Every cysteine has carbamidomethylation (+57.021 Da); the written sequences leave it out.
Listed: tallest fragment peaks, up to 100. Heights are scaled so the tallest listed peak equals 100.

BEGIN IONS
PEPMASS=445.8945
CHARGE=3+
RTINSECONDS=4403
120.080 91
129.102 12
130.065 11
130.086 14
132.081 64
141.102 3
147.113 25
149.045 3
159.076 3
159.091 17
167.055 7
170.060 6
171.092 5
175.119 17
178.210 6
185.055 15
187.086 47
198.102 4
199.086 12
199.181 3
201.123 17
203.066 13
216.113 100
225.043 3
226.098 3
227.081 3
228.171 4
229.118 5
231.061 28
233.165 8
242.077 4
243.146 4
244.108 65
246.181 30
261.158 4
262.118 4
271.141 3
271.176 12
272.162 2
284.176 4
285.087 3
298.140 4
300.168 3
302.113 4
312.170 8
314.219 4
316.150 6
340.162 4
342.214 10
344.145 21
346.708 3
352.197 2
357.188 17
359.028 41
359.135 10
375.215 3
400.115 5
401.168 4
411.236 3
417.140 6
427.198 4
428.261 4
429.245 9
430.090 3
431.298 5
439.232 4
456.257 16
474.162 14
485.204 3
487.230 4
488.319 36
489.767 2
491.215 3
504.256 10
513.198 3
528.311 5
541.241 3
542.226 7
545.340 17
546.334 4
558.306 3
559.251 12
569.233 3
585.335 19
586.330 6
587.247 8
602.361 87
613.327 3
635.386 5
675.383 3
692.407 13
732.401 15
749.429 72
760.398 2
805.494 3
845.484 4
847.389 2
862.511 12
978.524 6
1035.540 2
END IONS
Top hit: GWDDLFNK(gg)VK
Probability correct: 99%
PTMs: a diglycine remnant of ubiquitin on K8; Formula: C61H90N16O18; Calculated monoisotopic mass: 1334.6619 Da; Matched intensity: 65%; Observed mass: 1334.662 Da
Ion assignments: immonium F 120.080, y1-H2O 129.102, y1-NH3 130.086, y1 147.113, immonium W 159.091, DL-CO internal 201.123, DD-CO internal 203.066, a2 216.113, b2-H2O 226.098, y2-H2O 228.171, DL internal 229.118, DD internal 231.061, LF-CO internal 233.165, b2 244.108, y2 246.181, LF internal 261.158, FN internal 262.118, WD internal 302.113, K(gg)V-CO internal 314.219, K(gg)V internal 342.214, DDL internal 344.145, NK(gg) internal 357.188, b3 359.135, y5++ 375.215, WDD internal 417.140, NK(gg)V internal 456.257, b4 474.162, y3 488.319, DDLF internal 491.215, FNK(gg) internal 504.256, a5 559.251, b5-H2O 569.233, y4-NH3 585.335, b5 587.247, y4 602.361, y5-NH3 732.401, y5 749.429, y6-NH3 845.484, y6 862.511

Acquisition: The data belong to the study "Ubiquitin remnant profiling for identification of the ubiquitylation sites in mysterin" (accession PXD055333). Sample organism: Homo sapiens. The sample: strain: HEK293T; material: cells; genotype: mysterin wild type overexpression; extract: K-ε-GG ubiquitin remnant peptide enrichment. Peptides were generated by digestion with trypsin. Fragmentation by HCD; spectra measured on Orbitrap Fusion Lumos.